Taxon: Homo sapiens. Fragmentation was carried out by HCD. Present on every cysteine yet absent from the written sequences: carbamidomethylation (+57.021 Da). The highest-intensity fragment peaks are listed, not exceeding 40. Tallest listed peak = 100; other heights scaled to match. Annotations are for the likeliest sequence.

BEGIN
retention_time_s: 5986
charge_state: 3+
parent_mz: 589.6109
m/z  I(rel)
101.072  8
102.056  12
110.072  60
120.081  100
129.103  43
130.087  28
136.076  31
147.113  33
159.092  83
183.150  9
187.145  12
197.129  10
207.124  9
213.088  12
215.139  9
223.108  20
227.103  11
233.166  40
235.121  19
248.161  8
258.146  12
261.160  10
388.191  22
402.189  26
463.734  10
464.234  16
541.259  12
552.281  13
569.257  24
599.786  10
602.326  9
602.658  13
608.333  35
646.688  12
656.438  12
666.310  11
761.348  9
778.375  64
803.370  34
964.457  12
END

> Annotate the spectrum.
147.113 (y1 +K); 552.281 (y4 +YNQ); 778.375 (y6 +PE); 964.457 (y7 +W); 599.786 (y9²⁺ +PH); 213.088 (b2 +PN(deam)); 569.257 (b6); 666.310 (b7 +P); 803.370 (b8 +H); 402.189 (b8²⁺); 129.103 (y1-H2O); 130.087 (y1-NH3); 258.146 (y2-NH3); 761.348 (y6-NH3); 541.259 (a6); 207.124 (int(PH-CO)); 227.103 (int(PE)); 235.121 (int(PH)); 101.072 (imm. Q); 102.056 (imm. E); 110.072 (imm. H); 136.076 (imm. Y); 159.092 (imm. W)

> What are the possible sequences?
  PN(deam)GEGLPHWPEYNQK (prob. 99%)

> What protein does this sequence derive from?
Liver carboxylesterase 1 (CES1, P23141), residues 509 to 523.

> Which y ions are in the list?
y1, y4, y6, y7 and y9.

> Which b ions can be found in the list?
b2, b6, b7 and b8.